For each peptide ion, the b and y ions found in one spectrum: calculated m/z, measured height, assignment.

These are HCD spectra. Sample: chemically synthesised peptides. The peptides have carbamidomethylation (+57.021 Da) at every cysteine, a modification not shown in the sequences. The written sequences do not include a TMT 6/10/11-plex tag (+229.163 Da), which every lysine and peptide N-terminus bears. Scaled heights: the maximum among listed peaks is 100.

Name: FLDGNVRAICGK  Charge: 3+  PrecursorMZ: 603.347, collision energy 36
297.17; I=4 y3++
353.71; I=1 y4++
376.28; I=12 y1+
377.24; I=20 b1+
433.30; I=19 y2+
467.28; I=1 y6++
490.32; I=12 b2+
516.30; I=15 b7++
516.81; I=9 y7++
551.81; I=2 b8++
573.83; I=2 y8++
593.33; I=42 y3+
602.35; I=100 y9++
605.35; I=46 b3+
608.36; I=1 b9++
659.86; I=13 y10++
662.37; I=7 b4+
688.37; I=2 b10++
706.41; I=16 y4+
716.40; I=22 y11++
776.41; I=28 b5+
777.45; I=30 y5+
875.48; I=9 b6+
1031.58; I=2 b7+
1215.70; I=1 b9+

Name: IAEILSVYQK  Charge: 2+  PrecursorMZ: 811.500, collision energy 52
343.25; I=91 b1+
376.28; I=22 y1+
414.29; I=70 b2+
504.33; I=7 y2+
543.33; I=100 b3+
656.42; I=20 b4+
667.40; I=4 y3+
769.50; I=7 b5+
856.53; I=3 b6+

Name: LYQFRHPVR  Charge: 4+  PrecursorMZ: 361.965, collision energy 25
175.12; I=16 y1+
186.12; I=100 y3++
254.65; I=1 y4++
274.19; I=34 y2+
332.70; I=4 y5++
343.25; I=34 b1+
358.87; I=12 b6+++
371.24; I=47 y3+
406.24; I=22 y6++
469.28; I=61 b5++
470.27; I=20 y7++
506.32; I=14 b2+
508.30; I=4 y4+
537.81; I=32 b6++
551.80; I=8 y8++
634.38; I=7 b3+
781.44; I=4 b4+
937.55; I=5 b5+

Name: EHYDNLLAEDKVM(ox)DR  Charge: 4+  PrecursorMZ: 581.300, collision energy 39
175.12; I=31 y1+
248.64; I=21 b2++
290.15; I=4 y2+
330.17; I=9 b3++
359.21; I=34 b1+
387.68; I=89 b4++
444.71; I=100 b5++
447.26; I=15 y5++
496.27; I=86 b2+
501.25; I=19 b6++
504.77; I=6 y6++
569.29; I=8 y7++
596.32; I=2 b11+++
604.81; I=38 y8++
659.34; I=5 b3+
661.35; I=23 y9++
717.89; I=4 y10++
774.36; I=10 b4+
774.92; I=2 y11++
832.43; I=2 y12++
888.40; I=13 b5+
1001.49; I=2 b6+

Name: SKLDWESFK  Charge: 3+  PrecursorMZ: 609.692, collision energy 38
317.20; I=3 b1+
337.73; I=4 b2++
376.28; I=15 y1+
394.28; I=4 b3++
451.79; I=100 b4++
523.34; I=9 y2+
544.83; I=4 b5++
609.35; I=37 b6++
610.38; I=82 y3+
652.87; I=8 b7++
674.46; I=1 b2+
726.40; I=2 b8++
739.42; I=9 y4+
755.94; I=2 y8++
902.57; I=5 b4+
925.50; I=21 y5+
1040.53; I=2 y6+
1153.61; I=1 y7+

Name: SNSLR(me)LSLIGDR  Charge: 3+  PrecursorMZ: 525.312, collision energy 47
174.09; I=2 y3++
175.12; I=100 y1+
290.15; I=4 y2+
317.20; I=10 b1+
347.17; I=14 y3+
401.24; I=6 b5++
431.25; I=27 b2+
460.25; I=17 y4+
501.30; I=18 b7++
518.28; I=49 b3+
557.84; I=8 b8++
573.34; I=14 y5+
629.37; I=2 y11++
631.36; I=14 b4+
660.37; I=35 y6+
700.41; I=6 b11++
773.45; I=28 y7+